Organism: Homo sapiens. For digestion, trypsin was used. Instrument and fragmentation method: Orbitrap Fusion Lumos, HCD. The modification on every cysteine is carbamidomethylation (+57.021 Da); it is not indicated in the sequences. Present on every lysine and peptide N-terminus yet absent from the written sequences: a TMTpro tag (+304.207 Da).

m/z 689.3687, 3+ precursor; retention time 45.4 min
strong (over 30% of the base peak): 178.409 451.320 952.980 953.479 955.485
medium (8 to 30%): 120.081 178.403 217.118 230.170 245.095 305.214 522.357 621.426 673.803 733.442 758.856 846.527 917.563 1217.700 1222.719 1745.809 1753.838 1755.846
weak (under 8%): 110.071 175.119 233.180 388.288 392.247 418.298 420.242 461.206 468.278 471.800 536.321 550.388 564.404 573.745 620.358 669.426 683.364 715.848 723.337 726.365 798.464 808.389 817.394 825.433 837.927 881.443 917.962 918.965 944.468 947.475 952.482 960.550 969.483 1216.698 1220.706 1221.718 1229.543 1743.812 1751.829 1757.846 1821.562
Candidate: SWCQEELSVAVK with a sodium ion in place of a proton (+21.982 Da) (unlocalised)
Certainty: low
Measured neutral mass: 2065.084 Da
Peaks accounted for: 451.320 (y1), 305.214 (whole tag), 621.426 (y3), 550.388 (y2), 536.321 (y7^2+), 392.247 (b1), 683.364 (precursor-H2O^3+), 837.927 (y11^2+)